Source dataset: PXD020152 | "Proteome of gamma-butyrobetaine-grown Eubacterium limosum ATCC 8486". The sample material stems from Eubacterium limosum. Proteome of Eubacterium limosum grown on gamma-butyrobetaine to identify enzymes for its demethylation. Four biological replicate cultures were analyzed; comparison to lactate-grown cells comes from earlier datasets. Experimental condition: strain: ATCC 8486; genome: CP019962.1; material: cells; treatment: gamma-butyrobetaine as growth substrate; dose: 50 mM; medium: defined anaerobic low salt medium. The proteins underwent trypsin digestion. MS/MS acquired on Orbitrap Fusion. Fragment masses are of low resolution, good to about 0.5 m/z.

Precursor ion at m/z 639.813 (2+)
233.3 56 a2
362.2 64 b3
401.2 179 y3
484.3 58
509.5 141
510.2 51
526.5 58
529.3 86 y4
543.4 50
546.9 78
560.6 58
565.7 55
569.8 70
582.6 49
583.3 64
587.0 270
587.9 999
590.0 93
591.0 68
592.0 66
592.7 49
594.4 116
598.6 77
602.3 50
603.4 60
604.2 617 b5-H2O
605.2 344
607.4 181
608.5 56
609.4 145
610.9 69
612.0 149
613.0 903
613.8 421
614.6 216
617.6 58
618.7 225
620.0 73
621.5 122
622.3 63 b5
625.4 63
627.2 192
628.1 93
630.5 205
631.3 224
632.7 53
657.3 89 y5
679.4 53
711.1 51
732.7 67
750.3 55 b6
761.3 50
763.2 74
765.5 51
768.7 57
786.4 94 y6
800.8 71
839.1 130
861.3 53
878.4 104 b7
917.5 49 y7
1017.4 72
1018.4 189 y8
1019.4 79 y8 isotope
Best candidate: FITMEQQPER
Chance of being right: 0.99
Modified residues: none | Molecular formula: C55H87N15O18S | Cleavages seen: 6 of 9 | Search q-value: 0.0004 | Stretches of unproven order: F1-I2, P8-R10